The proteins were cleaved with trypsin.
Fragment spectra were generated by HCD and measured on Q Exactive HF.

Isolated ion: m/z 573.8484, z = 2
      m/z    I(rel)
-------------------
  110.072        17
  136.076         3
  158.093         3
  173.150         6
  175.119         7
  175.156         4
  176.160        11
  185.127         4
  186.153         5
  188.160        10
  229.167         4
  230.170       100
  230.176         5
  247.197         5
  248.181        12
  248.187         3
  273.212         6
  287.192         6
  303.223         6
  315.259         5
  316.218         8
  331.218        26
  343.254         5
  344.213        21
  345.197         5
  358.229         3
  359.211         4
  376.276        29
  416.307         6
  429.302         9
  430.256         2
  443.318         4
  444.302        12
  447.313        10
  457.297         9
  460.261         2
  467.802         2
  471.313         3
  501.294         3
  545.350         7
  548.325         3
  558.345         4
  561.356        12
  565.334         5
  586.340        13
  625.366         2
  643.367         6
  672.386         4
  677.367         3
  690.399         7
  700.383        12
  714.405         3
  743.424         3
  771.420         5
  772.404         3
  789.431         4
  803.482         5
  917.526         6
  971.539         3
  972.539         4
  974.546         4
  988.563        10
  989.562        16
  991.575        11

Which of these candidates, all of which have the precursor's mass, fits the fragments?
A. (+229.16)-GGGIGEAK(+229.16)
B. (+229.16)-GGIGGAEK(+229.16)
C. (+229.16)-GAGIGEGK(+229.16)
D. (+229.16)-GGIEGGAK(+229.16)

D

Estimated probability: 0.99
Annotated peaks: 230.170: cleaved tag, 287.192: b1, 316.218: a2, 344.213: b2, 376.276: y1, 429.302: a3, 447.313: y2, 457.297: b3, 558.345: a4, 561.356: y4, 565.334: precursor-NH3^2, 586.340: b4, 643.367: b5, 672.386: y5-H2O, 690.399: y5, 700.383: b6, 743.424: a7, 771.420: b7, 803.482: y6